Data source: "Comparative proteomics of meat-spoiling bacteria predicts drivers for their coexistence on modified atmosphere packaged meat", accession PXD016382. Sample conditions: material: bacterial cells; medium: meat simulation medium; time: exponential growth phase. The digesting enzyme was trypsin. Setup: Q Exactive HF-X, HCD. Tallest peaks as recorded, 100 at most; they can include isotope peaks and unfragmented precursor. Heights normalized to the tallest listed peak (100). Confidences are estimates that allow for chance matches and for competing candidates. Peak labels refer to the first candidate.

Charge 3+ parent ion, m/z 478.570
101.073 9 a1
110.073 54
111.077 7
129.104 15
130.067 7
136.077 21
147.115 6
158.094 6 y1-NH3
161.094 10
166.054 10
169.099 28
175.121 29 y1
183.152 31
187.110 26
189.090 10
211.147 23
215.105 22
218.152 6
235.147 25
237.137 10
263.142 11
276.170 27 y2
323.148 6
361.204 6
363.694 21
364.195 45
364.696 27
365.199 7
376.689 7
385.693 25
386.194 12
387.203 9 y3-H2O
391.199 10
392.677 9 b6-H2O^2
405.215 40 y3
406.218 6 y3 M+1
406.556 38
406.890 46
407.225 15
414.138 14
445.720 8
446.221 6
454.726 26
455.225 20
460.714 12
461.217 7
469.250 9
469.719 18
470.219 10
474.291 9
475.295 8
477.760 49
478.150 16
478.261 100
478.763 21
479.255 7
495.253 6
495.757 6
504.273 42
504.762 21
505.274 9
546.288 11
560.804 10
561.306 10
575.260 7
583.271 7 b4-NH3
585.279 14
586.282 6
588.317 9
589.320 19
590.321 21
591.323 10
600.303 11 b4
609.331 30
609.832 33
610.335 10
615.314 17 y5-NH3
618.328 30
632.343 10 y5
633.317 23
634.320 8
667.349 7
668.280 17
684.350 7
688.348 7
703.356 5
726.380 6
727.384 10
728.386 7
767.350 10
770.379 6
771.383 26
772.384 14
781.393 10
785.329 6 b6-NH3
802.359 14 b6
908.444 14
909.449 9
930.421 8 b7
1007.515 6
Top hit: QRWESDQVETR (prob. 99%)
Molecular formula: C59H92N20O22; Monoisotopic mass: 1432.6695 Da; Matched intensity: 13%; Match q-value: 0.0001; Source protein: Sucrose-6-phosphate hydrolase (KII88_00985, A0AB35FXG6); Residues: 377-387; Observed mass: 1432.688 Da; Residues whose order the peaks leave open: Q1-E4, S5-D6
Another precursor seems to contribute: VDPIVHSVGHSER (3+), giving b2 = 215.11, y3 = 391.20, y5 = 585.28, y6 = 684.35, y7 = 771.38, y8 = 908.44, y9 = 1007.52